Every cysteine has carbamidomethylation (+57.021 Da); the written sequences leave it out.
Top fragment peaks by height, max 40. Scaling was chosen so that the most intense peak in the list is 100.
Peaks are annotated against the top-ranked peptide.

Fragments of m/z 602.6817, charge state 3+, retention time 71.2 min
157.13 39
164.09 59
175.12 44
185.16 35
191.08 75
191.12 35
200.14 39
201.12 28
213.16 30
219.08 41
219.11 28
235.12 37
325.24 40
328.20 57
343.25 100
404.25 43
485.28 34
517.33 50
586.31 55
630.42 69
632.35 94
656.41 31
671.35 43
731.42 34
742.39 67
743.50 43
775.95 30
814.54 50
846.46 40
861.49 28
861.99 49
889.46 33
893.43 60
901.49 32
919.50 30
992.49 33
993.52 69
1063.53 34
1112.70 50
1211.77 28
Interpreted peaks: {"404.25": "y4+", "517.33": "y5+", "630.42": "y6+", "743.50": "y7+", "814.54": "y8+", "1112.70": "y12+", "1211.77": "y13+", "219.08": "b2+", "893.43": "b10+", "992.49": "b11+", "1063.53": "b12+", "191.08": "a2+"}
Interpretation: SMAAPHVAGAVALLISGLK
Confidence: high
Could also be: none in contention
PTMs: none; Formula: C81H140N22O22S; Theoretical neutral mass: 1805.0233 Da; Mass error: -0.0 ppm; Matched intensity: 32%; Protein match: Tripeptidyl-peptidase 2 (TppII, Q9V6K1); Organism: Drosophila melanogaster; Specificity: one end was not made by the enzyme; Order not shown by the fragments: S1-M2, A3-H6, A8-A10, S16-K19

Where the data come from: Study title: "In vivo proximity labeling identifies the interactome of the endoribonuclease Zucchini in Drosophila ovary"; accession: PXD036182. This sample is of Drosophila melanogaster origin. Conditions of this sample: material: ovary; genotype: transgenic Zucchini-TurboID; treatment: bait: Zucchini-TurboID; extract: streptavidin-enriched biotinylated peptides. Enzymatic digestion was performed using trypsin. Instrument used: Orbitrap Eclipse. Fragmentation used: HCD.